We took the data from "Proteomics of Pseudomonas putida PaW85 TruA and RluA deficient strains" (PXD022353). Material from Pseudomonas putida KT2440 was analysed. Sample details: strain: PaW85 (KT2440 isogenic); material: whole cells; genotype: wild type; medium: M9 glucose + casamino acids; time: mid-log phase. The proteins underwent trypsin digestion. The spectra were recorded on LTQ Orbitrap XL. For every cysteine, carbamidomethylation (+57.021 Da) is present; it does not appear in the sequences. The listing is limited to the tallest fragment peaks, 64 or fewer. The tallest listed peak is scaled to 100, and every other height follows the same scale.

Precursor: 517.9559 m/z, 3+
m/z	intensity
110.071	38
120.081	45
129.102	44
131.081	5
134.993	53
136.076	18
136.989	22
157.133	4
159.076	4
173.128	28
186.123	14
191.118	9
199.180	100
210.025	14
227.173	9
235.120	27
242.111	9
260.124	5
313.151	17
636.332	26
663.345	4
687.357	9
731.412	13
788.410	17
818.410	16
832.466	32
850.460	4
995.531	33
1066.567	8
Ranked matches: {"LISATAYTWVNGKK": "90%"}
Modifications: none
Precursor error: +0.1 ppm
Matched intensity: 44%
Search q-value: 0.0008
Protein match: Uncharacterized protein (PP_3699, Q88GM2)
Location: 392-405
Protein's organism: Pseudomonas putida
Measured neutral mass: 1550.846 Da
Stretches of unproven order: S3-T5, W9-K14
Fragment matches: y1-H2O 129.102 | Imm-Y 136.076 | a2 199.180 | b2 227.173 | internal SAT-H2O 242.111 | internal SAT 260.124 | y12(2+) 663.345 | y6 731.412 | y7 832.466 | y8 995.531 | y9 1066.567